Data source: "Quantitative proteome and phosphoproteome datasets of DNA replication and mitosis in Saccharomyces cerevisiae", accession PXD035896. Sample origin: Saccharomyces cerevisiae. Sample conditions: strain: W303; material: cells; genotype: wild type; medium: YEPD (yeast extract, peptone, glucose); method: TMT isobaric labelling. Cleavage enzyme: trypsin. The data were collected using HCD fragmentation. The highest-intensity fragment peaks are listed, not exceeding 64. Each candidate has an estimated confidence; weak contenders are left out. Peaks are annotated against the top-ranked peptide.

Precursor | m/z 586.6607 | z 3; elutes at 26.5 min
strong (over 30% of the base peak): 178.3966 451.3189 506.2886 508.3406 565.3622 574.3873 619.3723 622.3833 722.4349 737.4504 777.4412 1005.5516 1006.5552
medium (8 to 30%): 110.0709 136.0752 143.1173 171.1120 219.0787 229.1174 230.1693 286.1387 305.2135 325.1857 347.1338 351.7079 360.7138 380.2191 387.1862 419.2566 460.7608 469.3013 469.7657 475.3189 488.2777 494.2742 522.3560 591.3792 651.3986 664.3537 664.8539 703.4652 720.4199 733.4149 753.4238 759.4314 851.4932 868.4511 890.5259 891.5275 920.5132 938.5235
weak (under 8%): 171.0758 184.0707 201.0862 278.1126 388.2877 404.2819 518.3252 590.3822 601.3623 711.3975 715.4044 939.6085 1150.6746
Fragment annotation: 451.3189 y1 +K[TMTpro]; 508.3406 y2 +G; 565.3622 y3 +G; 622.3833 y4 +G; 753.4238 y5 +M; 868.4511 y6 +D; 419.2566 b1 +[TMTpro]-N; 506.2886 b2 +S; 619.3723 b3 +L; 720.4199 b4 +T; 777.4412 b5 +G; 890.5259 b6 +L; 1005.5516 b7 +D; 488.2777 b2-H2O; 601.3623 b3-H2O; 759.4314 b5-H2O; 591.3792 a3; 143.1173 int(GL-CO); 171.1120 int(GL); 229.1174 int(LD); 286.1387 int(GLD); 387.1862 int(TGLD); 305.2135 tag ion; 891.5275 b6 M+1
Suggested sequence: [TMTpro]-NSLTGLDMGGGK[TMTpro] (confidence 0.99)
PTMs: a TMTpro tag on the N-terminus and a TMTpro tag on K12; Elemental formula: C62[13C]14H130N16[15N]4O24S; Calculated monoisotopic mass: 1756.9639 Da; Mass error: -2.0 ppm; Explained intensity: 50%; Cleavages seen: 11 of 11; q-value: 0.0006; Taxon: Saccharomyces cerevisiae; Observed mass: 1756.960 Da; Residues whose order the peaks leave open: none